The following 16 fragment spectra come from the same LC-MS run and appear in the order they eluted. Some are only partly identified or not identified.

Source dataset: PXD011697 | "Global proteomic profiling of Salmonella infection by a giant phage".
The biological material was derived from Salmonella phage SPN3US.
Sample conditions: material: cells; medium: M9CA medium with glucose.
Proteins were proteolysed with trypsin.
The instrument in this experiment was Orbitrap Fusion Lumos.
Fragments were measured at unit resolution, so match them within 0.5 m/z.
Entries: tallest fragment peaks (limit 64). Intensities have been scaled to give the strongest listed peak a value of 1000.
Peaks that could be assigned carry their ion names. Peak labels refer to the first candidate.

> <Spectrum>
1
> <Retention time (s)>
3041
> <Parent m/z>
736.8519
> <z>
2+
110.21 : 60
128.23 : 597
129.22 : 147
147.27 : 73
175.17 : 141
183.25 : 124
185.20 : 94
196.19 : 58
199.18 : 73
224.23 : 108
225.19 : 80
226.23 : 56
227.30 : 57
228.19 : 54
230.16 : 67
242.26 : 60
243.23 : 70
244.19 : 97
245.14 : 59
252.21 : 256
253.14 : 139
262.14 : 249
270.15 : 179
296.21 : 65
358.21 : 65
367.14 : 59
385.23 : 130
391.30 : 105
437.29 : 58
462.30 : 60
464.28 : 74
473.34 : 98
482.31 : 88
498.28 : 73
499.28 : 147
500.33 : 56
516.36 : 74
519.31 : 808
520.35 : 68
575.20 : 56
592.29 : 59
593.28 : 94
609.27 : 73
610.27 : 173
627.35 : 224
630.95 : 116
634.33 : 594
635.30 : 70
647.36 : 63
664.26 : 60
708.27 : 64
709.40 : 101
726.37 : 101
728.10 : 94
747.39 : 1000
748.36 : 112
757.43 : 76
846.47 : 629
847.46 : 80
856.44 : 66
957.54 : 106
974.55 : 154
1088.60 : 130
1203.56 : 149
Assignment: no confident match

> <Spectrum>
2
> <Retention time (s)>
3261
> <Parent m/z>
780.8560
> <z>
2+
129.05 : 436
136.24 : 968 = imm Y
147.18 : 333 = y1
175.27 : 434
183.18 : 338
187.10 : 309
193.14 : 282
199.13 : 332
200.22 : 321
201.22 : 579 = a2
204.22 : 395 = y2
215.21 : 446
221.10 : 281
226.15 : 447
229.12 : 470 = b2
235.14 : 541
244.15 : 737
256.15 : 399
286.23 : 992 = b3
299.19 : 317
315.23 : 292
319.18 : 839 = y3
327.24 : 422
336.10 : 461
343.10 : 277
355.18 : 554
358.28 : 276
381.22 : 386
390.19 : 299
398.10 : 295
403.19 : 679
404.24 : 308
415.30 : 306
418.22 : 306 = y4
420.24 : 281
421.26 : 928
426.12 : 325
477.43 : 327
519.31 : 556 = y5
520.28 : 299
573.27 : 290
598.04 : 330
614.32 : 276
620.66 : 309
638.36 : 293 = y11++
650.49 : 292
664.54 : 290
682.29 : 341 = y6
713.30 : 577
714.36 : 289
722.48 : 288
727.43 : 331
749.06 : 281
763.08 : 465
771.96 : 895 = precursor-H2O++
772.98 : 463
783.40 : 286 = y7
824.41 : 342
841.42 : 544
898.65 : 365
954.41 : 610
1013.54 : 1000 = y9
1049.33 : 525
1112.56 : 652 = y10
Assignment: LDGYVDDTYTVN[Deamidated]GK
ID confidence: 0.99
Runners-up: none in contention
Modified residues: deamidation on N12
Chemical formula: C68H101N15O27
Protein: YomR (SPN3US_0168, G5DER1)

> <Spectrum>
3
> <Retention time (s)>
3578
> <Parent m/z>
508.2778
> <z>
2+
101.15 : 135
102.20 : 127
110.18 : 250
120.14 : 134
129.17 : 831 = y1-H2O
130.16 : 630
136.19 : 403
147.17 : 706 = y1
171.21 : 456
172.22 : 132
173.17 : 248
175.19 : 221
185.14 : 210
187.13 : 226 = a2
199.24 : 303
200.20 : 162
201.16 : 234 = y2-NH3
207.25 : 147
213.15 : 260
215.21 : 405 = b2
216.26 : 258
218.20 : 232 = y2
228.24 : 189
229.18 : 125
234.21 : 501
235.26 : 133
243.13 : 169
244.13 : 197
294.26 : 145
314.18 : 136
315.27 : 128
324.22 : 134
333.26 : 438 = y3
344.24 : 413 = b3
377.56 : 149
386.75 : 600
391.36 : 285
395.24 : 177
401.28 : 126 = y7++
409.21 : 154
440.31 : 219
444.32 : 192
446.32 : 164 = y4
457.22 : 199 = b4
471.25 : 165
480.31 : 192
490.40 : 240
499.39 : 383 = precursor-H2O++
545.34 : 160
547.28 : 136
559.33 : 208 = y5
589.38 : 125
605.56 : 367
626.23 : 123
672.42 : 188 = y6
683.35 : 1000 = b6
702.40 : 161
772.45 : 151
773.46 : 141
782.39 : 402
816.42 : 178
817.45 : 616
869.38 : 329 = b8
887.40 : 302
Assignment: [Delta:H(2)C(2)]-MGEIIIDAK
ID confidence: 0.85
Runners-up: anything else (prob. 0.15)
Modified residues: an acetaldehyde adduct on the N-terminus

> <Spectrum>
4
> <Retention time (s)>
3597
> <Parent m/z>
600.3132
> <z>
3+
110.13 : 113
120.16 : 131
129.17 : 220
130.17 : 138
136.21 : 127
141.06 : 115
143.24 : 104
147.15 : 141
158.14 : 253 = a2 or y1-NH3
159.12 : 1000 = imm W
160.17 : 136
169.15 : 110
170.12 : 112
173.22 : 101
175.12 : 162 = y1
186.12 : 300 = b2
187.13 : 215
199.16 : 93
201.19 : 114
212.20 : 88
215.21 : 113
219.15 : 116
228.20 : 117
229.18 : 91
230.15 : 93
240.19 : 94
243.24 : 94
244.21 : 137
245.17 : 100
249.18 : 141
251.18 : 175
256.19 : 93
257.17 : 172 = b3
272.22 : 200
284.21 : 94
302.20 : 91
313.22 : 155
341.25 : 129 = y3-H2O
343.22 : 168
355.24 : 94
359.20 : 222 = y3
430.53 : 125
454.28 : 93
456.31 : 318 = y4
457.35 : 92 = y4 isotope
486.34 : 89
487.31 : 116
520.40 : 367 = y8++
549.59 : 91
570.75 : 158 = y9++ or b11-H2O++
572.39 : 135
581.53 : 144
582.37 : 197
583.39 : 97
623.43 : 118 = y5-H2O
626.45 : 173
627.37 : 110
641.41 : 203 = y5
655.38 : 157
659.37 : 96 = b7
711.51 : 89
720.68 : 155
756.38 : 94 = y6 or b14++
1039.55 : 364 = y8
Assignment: NAAASMITPWDK[Carbamidomethyl]PAIR
ID confidence: 0.75
Runners-up: anything else (prob. 0.25)

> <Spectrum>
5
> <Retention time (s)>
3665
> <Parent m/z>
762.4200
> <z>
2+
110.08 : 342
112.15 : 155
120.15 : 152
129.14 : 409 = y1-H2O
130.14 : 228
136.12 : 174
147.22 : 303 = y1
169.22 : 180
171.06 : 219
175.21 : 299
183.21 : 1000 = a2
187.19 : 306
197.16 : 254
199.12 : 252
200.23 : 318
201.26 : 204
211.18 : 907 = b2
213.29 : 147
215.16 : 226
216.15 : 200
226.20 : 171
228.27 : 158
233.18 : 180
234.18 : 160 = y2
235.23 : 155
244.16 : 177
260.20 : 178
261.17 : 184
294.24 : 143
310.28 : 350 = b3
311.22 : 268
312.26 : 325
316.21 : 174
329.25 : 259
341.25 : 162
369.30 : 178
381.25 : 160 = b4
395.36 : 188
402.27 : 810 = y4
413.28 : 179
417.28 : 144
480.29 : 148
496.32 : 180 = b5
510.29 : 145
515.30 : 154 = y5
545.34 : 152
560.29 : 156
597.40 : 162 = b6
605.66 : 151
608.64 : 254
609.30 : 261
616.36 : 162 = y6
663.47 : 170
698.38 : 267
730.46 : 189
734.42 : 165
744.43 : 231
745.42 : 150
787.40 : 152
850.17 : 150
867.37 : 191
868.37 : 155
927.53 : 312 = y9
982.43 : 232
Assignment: [Delta:H(2)C(2)]-ALVADTPVDTIPASK
ID confidence: 0.90
Runners-up: none in contention
Modified residues: an acetaldehyde adduct on the N-terminus
Protein: Uncharacterized protein (SPN3US_0112, G5DEK5)

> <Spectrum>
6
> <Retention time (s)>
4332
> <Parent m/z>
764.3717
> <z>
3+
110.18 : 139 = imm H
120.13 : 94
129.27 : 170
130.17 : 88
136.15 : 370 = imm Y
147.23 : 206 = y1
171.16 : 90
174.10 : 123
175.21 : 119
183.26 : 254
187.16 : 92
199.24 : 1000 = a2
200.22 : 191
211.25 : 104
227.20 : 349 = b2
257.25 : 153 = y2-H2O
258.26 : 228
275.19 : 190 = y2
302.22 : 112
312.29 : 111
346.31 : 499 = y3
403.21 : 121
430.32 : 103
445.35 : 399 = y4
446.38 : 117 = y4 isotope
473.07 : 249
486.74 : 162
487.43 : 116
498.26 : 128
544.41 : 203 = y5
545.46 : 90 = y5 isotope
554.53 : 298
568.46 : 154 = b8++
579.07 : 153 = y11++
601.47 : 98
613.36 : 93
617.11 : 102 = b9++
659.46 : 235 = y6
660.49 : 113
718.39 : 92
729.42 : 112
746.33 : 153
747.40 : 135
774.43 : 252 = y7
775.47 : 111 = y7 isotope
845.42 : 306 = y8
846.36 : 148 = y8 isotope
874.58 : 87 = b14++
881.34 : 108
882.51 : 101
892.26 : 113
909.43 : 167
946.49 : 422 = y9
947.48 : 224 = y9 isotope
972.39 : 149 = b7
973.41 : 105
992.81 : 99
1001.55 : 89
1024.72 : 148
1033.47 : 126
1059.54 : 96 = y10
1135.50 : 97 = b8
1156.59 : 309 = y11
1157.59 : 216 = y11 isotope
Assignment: LLW[Dioxidation]M[Oxidation]QDHYPLTADDVVAQK
ID confidence: 0.85
Runners-up: anything else (prob. 0.15)
Modified residues: dioxidation on W3 and oxidation on M4
Chemical formula: C102H155N25O33S

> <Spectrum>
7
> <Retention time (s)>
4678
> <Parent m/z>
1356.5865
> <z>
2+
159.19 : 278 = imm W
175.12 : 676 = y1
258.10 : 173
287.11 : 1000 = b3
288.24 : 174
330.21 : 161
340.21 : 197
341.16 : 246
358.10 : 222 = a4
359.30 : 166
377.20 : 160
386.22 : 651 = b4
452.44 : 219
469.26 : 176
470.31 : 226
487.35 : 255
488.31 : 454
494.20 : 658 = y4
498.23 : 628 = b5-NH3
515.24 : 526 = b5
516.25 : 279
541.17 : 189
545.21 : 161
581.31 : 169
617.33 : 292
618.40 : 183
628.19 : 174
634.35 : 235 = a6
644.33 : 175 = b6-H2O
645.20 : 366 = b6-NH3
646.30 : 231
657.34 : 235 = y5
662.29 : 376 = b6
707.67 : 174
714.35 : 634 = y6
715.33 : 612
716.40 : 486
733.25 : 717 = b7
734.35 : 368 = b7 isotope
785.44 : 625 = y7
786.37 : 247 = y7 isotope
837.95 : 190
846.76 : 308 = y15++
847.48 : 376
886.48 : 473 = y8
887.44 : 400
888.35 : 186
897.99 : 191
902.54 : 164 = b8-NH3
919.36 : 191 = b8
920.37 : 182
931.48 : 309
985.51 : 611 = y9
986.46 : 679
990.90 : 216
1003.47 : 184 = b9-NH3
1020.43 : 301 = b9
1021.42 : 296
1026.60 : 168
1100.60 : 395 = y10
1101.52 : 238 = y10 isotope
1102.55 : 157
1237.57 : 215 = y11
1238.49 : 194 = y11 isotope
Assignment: DGNVEFAWTPN[Deamidated]ENHDVTAGYGFDR
ID confidence: 0.40
Runners-up: DGNVEFAWTPNEN[Deamidated]HDVTAGYGFDR (prob. 0.40); DGNVEFAWTPNENHDVTAGYGFDR picked at isotope +1 (prob. 0.10)

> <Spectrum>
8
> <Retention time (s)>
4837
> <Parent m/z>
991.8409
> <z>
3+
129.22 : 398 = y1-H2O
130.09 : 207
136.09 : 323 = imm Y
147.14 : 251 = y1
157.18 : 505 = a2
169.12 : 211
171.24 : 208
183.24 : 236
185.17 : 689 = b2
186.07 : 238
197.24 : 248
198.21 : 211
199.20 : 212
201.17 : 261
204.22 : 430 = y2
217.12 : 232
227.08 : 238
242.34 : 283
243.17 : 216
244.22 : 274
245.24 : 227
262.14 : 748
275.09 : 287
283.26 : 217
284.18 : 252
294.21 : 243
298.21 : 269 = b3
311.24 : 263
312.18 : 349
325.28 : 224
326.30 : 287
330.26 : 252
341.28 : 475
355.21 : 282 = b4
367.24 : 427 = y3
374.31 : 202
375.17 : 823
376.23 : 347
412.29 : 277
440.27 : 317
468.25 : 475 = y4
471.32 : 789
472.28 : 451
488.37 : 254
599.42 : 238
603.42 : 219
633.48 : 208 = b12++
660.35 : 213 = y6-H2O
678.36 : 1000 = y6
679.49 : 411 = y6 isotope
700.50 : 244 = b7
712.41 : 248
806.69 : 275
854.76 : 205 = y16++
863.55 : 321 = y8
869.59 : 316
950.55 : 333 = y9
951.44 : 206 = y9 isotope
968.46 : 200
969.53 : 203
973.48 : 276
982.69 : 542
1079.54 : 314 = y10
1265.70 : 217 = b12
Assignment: AIIGVM[Oxidation]VESHLVEGNQSLESGQPLTYGK picked at isotope +1
ID confidence: 0.98
Runners-up: none in contention
Modified residues: oxidation on M6
Chemical formula: C129H210N34O44S

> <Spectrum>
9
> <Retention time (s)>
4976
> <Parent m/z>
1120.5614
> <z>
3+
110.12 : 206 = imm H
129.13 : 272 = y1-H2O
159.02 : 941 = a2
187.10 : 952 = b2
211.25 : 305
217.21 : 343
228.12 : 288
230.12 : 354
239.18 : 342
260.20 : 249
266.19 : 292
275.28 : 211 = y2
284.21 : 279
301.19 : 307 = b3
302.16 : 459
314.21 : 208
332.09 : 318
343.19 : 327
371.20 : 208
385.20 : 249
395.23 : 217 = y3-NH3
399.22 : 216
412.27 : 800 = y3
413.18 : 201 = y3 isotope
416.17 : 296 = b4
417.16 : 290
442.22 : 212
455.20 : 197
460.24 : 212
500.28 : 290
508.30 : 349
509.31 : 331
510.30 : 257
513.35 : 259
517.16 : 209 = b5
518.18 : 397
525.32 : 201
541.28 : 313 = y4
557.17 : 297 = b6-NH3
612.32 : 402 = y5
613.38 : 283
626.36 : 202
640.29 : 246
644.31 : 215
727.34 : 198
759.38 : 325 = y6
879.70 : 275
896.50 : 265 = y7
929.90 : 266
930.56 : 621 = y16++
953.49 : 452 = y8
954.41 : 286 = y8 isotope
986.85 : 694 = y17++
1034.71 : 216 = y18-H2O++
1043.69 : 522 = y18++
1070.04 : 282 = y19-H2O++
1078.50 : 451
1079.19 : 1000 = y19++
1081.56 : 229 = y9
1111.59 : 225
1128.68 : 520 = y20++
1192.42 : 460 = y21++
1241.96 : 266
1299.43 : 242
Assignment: DANDTGSTDVQVALLTAQIN[Deamidated]HLQGHFAEHKK
ID confidence: 0.45
Runners-up: DANDTGSTDVQVALLTAQ[Deamidated]INHLQGHFAEHKK (prob. 0.20); DAN[Deamidated]DTGSTDVQVALLTAQINHLQGHFAEHKK (prob. 0.20); anything else (prob. 0.15)
These differ only in where the modification sits.

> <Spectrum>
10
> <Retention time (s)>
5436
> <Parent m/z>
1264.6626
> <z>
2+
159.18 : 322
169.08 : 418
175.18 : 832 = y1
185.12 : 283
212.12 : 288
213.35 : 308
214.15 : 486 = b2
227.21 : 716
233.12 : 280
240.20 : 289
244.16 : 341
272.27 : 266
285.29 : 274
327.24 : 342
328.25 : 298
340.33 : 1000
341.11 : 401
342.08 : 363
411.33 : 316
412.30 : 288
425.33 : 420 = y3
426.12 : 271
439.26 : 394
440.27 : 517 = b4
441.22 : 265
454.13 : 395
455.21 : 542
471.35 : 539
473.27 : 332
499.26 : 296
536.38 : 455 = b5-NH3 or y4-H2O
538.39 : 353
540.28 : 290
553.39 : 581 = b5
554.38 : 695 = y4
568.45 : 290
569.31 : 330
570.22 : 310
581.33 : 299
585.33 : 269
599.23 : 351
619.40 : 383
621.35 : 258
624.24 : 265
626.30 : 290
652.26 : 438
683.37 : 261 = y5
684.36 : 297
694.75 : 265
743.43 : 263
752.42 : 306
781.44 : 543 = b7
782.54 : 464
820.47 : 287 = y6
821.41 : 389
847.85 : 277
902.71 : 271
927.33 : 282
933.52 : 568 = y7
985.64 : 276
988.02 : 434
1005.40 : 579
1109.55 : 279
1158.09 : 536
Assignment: VNPELVEVLDVDSLAIHEEHLR picked at isotope +2
ID confidence: 0.99
Runners-up: none in contention
Modified residues: none
Chemical formula: C111H180N30O37

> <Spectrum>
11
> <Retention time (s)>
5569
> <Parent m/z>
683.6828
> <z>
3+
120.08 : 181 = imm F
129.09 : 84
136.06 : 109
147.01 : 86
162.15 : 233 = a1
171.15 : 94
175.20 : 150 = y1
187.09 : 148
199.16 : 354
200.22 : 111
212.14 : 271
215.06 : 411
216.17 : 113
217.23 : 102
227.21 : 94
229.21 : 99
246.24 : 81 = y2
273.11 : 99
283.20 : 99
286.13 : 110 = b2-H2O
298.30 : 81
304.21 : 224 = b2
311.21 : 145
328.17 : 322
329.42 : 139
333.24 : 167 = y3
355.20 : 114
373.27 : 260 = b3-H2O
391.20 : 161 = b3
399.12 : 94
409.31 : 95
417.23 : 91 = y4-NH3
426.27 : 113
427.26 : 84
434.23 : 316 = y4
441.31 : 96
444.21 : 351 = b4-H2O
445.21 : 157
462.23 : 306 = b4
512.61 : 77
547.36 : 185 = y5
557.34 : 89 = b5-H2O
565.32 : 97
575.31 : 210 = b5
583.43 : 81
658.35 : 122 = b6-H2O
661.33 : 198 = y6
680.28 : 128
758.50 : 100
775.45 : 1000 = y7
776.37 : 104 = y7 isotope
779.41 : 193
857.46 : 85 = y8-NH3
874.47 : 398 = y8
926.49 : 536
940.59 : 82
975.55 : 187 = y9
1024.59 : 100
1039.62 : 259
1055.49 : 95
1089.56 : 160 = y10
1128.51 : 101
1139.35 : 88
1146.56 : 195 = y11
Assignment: [Acetyl]-FNSAITNLGNTVNNLTSAR
ID confidence: 0.85
Runners-up: anything else (prob. 0.15)
Modified residues: acetylation on the N-terminus
Chemical formula: C86H141N27O31

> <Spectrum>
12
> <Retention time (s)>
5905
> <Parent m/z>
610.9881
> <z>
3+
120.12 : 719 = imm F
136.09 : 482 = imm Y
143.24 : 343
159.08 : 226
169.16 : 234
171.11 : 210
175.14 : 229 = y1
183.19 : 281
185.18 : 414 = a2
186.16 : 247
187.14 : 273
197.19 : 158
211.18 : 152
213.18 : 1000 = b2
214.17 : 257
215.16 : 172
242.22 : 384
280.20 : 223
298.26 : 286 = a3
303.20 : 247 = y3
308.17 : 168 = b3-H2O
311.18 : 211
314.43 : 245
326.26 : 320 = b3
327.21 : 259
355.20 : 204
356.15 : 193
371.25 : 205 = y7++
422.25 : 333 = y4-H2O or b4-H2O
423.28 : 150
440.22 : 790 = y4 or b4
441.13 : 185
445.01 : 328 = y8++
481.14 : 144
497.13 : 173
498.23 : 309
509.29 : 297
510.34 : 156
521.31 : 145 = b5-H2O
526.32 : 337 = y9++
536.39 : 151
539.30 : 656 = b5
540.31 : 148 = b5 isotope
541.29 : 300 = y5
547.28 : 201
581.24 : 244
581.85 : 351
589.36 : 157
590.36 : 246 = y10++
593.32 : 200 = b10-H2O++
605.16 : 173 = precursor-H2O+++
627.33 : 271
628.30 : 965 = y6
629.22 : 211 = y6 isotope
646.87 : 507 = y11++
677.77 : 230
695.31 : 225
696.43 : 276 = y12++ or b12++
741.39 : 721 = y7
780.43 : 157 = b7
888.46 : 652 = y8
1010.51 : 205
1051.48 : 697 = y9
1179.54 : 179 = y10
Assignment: [Delta:H(2)C(2)]-EGLNVLQYFISTHGAR
ID confidence: 0.75
Runners-up: anything else (prob. 0.25)

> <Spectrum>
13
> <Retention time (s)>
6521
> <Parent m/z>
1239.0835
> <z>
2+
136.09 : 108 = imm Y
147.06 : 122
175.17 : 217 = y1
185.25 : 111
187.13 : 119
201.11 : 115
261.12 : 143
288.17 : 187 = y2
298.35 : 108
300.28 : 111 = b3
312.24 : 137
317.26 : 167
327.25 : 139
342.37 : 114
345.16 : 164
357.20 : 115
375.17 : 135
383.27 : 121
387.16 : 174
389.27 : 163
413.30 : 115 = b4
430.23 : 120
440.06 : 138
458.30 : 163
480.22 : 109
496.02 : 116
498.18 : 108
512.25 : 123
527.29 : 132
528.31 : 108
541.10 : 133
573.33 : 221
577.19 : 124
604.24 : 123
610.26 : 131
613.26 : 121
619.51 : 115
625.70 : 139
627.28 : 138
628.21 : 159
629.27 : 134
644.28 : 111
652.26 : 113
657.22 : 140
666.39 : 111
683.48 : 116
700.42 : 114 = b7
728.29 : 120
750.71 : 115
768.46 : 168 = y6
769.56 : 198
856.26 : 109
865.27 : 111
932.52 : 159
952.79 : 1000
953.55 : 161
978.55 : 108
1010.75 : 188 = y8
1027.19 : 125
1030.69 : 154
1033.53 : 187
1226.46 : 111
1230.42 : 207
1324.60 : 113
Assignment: AVEIASEC[Carbamidomethyl]DIYTGGEISTYELR picked at isotope +1
ID confidence: 0.75
Runners-up: anything else (prob. 0.25)

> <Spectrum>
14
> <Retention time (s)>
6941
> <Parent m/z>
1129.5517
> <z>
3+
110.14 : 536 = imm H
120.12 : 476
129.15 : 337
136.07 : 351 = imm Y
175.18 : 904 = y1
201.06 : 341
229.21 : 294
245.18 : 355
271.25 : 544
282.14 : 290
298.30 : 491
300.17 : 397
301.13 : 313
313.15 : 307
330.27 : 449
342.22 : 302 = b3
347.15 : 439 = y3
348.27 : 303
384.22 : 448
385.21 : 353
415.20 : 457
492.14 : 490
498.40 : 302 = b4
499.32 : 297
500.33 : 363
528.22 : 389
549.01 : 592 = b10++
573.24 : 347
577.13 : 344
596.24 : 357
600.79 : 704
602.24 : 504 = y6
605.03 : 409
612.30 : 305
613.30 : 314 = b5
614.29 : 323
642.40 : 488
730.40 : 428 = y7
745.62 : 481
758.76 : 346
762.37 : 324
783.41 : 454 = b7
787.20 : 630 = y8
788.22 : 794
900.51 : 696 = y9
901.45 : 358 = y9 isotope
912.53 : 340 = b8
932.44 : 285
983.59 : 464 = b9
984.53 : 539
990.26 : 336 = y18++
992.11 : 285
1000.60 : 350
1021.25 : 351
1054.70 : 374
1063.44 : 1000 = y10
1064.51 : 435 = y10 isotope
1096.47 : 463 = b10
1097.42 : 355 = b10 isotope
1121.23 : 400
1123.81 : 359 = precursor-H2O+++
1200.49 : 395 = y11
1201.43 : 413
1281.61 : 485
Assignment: [Delta:H(2)C(2)]-AEDRDAVEALLAQYGLADC[Carbamidomethyl]VHYLGQALAGDR
ID confidence: 0.75
Runners-up: anything else (prob. 0.25)

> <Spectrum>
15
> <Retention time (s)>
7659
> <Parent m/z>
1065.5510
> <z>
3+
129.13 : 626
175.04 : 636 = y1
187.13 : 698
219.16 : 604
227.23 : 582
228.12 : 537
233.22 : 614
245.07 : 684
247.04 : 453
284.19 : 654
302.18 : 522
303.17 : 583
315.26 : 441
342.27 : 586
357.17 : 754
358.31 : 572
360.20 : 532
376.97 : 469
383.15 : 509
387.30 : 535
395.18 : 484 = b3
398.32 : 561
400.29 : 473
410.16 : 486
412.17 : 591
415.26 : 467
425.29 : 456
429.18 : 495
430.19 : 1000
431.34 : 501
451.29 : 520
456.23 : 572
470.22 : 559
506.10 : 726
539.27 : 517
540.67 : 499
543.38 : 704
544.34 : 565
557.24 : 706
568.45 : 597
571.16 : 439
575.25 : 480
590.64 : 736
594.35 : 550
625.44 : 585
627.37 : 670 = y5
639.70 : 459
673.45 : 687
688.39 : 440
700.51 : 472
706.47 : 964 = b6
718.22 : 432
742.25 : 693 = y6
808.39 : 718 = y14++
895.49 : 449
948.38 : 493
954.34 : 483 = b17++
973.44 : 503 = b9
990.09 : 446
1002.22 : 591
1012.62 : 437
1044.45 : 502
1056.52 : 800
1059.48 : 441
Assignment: EKHPTIPIGLLM[Oxidation]YANLVFNN[Deamidated]GIDAFYAR
ID confidence: 0.25
Runners-up: EKHPTIPIGLLM[Oxidation]YAN[Deamidated]LVFNNGIDAFYAR (prob. 0.10); anything else (prob. 0.65)
These differ only in where the modification sits.

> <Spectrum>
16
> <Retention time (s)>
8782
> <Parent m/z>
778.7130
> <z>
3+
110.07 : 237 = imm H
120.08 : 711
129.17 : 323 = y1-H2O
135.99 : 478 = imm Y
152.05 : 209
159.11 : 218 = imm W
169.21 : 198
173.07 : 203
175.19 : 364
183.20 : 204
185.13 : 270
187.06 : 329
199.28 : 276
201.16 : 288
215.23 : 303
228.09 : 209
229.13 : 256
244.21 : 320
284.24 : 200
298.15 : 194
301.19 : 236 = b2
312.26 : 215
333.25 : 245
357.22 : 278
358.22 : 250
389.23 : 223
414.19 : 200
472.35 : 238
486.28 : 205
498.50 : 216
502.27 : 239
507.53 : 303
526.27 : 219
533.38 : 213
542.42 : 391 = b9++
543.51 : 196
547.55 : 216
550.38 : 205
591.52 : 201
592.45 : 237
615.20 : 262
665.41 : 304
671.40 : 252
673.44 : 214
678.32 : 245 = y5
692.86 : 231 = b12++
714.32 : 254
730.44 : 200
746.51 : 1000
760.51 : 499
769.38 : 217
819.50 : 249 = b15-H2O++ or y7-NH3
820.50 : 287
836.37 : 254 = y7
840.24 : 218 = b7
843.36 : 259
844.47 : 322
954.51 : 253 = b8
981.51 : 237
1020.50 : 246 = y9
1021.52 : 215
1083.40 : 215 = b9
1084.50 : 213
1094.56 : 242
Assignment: YHPDVDLNEVMALSAWMTIK picked at isotope +1
ID confidence: 0.98
Runners-up: none in contention
Modified residues: none
Chemical formula: C105H161N25O31S2